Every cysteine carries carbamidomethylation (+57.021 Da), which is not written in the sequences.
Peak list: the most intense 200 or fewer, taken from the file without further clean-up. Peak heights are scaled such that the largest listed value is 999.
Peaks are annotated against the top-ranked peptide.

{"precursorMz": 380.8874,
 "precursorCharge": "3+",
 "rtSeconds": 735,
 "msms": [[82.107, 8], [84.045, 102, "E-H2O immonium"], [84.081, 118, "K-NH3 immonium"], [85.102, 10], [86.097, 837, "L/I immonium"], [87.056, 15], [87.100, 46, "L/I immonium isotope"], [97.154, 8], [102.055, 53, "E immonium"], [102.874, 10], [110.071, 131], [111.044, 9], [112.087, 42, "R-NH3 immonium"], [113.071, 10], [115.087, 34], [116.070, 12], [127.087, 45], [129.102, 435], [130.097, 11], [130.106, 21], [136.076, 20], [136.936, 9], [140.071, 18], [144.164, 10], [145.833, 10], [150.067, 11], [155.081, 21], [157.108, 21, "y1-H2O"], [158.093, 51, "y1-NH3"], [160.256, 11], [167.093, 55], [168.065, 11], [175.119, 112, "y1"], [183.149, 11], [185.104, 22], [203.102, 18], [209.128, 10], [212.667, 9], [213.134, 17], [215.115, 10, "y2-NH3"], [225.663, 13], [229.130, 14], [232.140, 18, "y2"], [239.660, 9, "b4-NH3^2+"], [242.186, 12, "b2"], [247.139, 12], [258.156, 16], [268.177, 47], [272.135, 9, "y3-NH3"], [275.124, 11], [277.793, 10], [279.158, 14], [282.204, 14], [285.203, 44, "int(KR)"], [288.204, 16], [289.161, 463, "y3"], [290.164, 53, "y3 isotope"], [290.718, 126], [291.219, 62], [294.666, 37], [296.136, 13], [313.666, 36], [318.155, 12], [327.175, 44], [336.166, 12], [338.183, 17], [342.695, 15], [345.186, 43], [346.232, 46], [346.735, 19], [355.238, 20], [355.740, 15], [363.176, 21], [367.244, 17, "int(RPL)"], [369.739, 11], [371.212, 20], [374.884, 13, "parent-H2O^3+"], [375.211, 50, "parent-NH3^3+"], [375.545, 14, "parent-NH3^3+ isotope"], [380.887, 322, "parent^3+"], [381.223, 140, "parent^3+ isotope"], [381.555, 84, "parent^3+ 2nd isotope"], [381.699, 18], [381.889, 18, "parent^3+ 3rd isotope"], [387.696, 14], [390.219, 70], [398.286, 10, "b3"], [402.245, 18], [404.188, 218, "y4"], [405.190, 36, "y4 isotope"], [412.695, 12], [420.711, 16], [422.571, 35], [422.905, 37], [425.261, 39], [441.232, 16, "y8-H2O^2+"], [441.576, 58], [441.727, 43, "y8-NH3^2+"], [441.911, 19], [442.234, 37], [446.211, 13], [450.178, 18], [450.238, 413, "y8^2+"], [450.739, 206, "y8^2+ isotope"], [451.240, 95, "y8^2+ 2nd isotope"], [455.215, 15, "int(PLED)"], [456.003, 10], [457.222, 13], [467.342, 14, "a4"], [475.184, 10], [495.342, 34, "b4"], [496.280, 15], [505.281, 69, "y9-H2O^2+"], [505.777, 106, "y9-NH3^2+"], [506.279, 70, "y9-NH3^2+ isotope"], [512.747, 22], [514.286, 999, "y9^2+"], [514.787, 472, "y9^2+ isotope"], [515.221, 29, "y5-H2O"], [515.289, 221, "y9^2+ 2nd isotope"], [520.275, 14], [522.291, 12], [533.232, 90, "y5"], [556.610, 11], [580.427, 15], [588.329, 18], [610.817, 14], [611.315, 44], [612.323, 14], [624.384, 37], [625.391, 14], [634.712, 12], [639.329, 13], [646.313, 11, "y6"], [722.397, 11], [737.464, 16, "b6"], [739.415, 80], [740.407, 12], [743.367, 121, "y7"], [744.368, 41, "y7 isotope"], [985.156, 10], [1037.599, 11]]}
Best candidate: LKRPLEDGGR
How sure: firm, 99%
Modifications: none
Precursor error: -0.6 ppm
Intensity explained: 70%
Source protein: General transcription factor II-I repeat domain-containing protein 1 (GTF2IRD1, Q9UHL9)
Residues whose order the peaks leave open: none

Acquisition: The sample is from Homo sapiens. Digestion enzyme: trypsin. The data were collected using HCD fragmentation.